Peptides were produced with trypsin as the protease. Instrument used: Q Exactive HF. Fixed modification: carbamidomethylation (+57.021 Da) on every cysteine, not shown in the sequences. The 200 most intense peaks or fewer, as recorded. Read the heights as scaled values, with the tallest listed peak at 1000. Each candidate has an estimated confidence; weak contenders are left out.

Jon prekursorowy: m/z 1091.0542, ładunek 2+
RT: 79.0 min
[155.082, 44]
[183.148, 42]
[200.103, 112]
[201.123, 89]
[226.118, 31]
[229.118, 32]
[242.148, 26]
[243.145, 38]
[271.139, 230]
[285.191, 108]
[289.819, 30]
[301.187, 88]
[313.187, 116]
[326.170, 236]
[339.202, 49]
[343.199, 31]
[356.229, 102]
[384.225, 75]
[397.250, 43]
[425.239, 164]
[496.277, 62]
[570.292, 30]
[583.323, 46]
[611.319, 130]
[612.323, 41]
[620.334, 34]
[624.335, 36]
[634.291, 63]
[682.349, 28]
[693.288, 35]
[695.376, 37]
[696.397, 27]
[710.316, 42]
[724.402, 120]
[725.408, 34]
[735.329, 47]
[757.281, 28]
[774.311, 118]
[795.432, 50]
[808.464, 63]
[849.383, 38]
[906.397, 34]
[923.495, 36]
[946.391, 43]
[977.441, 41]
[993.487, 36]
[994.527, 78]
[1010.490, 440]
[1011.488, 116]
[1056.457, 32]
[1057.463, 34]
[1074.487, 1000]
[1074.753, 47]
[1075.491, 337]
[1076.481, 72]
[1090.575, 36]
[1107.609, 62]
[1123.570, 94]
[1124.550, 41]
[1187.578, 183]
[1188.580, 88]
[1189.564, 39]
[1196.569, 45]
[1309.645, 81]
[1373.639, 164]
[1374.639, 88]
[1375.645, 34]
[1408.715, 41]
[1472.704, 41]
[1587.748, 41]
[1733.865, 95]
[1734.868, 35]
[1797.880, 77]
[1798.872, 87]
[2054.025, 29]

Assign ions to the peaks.
301.187 -> y3 | 634.291 -> y6 | 735.329 -> y7 | 849.383 -> y8 | 906.397 -> y9 | 977.441 -> y10 | 1074.487 -> y11 | 1187.578 -> y12 | 1373.639 -> y13 | 1472.704 -> y14 | 1587.748 -> y15 | 1797.880 -> y17 | 200.103 -> b3 | 313.187 -> b4 | 384.225 -> b5 | 808.464 -> b9 | 994.527 -> b10 | 1107.609 -> b11 | 1010.490 -> y11-64 | 1056.457 -> y11-18 | 1057.463 -> y11-17 | 1123.570 -> y12-64 | 1309.645 -> y13-64 | 1408.715 -> y14-64 | 1733.865 -> b18-18 | 285.191 -> a4 | 356.229 -> a5 | 155.082 -> internal PG | 201.123 -> internal LD-28 | 226.118 -> internal PAG | 229.118 -> internal LD | 242.148 -> internal GAI | 326.170 -> internal PLD | 339.202 -> internal IPAG | 425.239 -> internal PLDV | 611.319 -> internal PLDVW | 724.402 -> internal PLDVWI | 612.323 -> internal PLDVW iso1 | 725.408 -> internal PLDVWI iso1 | 1011.488 -> y11-64 iso1 | 1075.491 -> y11 iso1 | 1188.580 -> y12 iso1 | 1374.639 -> y13 iso1 | 1375.645 -> y13 iso2 | 1734.868 -> b18-18 iso1 | 1798.872 -> y17 iso1

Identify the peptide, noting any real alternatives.
AGAIAPLDVWIPAGNTGM[+15.9949]EPGK, firm